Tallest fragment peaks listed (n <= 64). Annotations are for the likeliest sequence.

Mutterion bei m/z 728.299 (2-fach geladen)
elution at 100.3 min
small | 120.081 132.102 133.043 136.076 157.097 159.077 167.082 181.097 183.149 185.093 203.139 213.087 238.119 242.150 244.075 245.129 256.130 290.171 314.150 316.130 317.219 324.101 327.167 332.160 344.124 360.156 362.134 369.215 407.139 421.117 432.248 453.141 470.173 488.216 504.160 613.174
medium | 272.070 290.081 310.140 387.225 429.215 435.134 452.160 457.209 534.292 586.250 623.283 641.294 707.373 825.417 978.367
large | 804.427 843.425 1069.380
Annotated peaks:
120.081: F immonium
132.102: y1
133.043: C(cam) immonium
136.076: Y immonium
157.097: int PS-CO
159.077: int SA
167.082: int PS-H2O
185.093: int PS
203.139: y2
213.087: int PD
238.119: int PSA-H2O
245.129: int FP
256.130: int PSA
272.070: b2-H2O
290.081: b2
290.171: y3
310.140: int PPD
314.150: int FPS-H2O
324.101: int C(cam)Y
332.160: int FPS
360.156: int PDF
369.215: y4-H2O
387.225: y4
435.134: b3-H2O
453.141: b3
457.209: int PPDF
470.173: int C(cam)PPD
534.292: y5
613.174: b4
641.294: int PPDFPS
825.417: y8-H2O
843.425: y8
1069.380: b8
Best hit: EC(cam)YC(cam)PPDFPSAL - 0.99
Formula: C64H90N14O21S2
Bond coverage: 8 of 11
Protein match: Prolargin (PRELP, P51888)
Taxon: Homo sapiens

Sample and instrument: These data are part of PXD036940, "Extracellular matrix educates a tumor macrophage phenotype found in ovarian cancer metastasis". Biological source: Homo sapiens. The sample: clinical group: ovarian cancer metastasis; extract: ECM enrichment, urea solubilization, trypsin digest. Proteolysis was carried out with trypsin. Mass spectrometer used: Q Exactive.